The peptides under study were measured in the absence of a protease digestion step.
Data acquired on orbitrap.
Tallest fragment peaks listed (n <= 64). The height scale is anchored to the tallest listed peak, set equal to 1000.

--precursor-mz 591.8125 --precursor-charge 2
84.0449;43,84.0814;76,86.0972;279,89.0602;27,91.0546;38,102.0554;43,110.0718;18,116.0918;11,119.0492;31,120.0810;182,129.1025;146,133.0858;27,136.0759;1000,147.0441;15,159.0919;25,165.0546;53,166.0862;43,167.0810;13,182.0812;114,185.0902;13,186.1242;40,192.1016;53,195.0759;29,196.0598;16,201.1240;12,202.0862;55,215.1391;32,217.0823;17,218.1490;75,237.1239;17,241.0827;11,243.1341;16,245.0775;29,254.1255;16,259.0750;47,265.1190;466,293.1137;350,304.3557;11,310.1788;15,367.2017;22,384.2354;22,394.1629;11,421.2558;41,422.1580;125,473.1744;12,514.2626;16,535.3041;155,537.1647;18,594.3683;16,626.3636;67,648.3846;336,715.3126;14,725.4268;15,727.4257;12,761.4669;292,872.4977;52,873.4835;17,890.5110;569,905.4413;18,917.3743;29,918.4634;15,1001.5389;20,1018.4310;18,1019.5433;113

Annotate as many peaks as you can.
y(1) +F at 166.0862, y(3) +RV at 421.2558, y(4) +N at 535.3041, y(5) +L at 648.3846, y(6) +L at 761.4669, y(7) +E at 890.5110, y(8) +E at 1019.5433, b(2) +YE at 293.1137, b(3) +E at 422.1580, b(7) at 918.4634, y(7)-H2O at 872.4977, y(7)-NH3 at 873.4835, y(8)-H2O at 1001.5389, a(2) at 265.1190, a(3) at 394.1629, int(EL-CO) at 215.1391, int(EL) at 243.1341, int(LNR) at 384.2354, imm E-H2O at 84.0449, imm L/I at 86.0972, imm E at 102.0554, imm F at 120.0810, imm Y at 136.0759

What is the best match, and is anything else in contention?
YEELLNRVF - secure, 99%

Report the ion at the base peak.
That's imm Y at m/z 136.0759, in other words the immonium ion of tyrosine.